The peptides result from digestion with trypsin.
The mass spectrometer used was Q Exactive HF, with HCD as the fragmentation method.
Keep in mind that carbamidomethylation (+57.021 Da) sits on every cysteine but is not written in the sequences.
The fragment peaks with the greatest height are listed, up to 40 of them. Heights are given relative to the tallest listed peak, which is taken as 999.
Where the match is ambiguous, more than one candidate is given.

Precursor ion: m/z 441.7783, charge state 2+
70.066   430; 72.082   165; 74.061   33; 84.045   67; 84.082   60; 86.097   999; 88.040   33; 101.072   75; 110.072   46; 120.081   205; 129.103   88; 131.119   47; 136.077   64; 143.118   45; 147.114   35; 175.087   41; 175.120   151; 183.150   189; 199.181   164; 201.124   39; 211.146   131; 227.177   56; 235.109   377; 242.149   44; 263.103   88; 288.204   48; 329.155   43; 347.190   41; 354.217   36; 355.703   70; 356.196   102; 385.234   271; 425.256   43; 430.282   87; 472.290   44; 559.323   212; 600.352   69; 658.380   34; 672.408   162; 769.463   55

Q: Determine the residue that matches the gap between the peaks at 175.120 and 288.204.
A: Taking the difference yields 113.084, in agreement with leucine or isoleucine (L/I), residue mass 113.084.

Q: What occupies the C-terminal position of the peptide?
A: Arginine [R].

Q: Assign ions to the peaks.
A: 70.07 = Imm-P; 84.05 = Imm-E-18; 86.10 = Imm-L/I; 175.12 = y1; 183.15 = a2; 211.15 = b2; 288.20 = y2; 385.23 = y7^2; 430.28 = y4; 559.32 = y5; 672.41 = y6; 769.46 = y7

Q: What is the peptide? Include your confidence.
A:
1. LPLEAALR, 0.99

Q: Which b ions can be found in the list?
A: b2.

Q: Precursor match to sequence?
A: The calculated value is m/z 441.7740, and the resulting error is +9.7 ppm.

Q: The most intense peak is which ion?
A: The ion observed at m/z 86.097 is Imm-L/I. It represents the immonium ion of leucine or isoleucine.

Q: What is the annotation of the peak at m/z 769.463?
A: Assignment for m/z 769.463: y7, i.e. the last 7 residues (PLEAALR), charge 1+.